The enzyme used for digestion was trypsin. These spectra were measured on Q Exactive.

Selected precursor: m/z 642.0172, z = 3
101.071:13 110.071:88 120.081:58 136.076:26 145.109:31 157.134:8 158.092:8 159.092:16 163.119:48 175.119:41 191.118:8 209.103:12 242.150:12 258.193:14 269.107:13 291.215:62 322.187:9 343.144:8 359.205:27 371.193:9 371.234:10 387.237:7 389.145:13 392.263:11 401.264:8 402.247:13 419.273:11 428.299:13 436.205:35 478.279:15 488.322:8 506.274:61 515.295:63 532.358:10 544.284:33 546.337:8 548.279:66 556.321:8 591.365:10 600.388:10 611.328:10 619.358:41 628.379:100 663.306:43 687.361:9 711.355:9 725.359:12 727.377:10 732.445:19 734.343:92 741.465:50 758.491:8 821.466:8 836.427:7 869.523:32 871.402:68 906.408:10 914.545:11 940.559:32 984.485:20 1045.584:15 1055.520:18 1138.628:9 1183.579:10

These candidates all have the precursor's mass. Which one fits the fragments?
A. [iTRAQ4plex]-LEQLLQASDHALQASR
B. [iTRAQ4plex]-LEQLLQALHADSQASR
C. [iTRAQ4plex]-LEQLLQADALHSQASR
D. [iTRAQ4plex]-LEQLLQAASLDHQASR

[iTRAQ4plex]-LEQLLQALHADSQASR, candidate B. In terms of matched b and y ions, the counts are 11 for A, 16 for B, 12 for C and 11 for D.

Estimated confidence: 99%
Labelled peaks: 101.071 -> Q immonium, 110.071 -> H immonium, 145.109 -> intact tag, 158.092 -> y1-NH3+, 175.119 -> y1+, 209.103 -> internal-HA, 242.150 -> internal-QL, 258.193 -> b1+, 322.187 -> internal-ALH, 371.193 -> internal-EQL, 387.237 -> b2+, 436.205 -> y8++, 515.295 -> b3+, 548.279 -> y5+, 600.388 -> a4+, 628.379 -> b4+, 663.306 -> y6+, 734.343 -> y7+, 741.465 -> b5+, 869.523 -> b6+, 871.402 -> y8+, 940.559 -> b7+, 984.485 -> y9+, 1055.520 -> y10+, 1183.579 -> y11+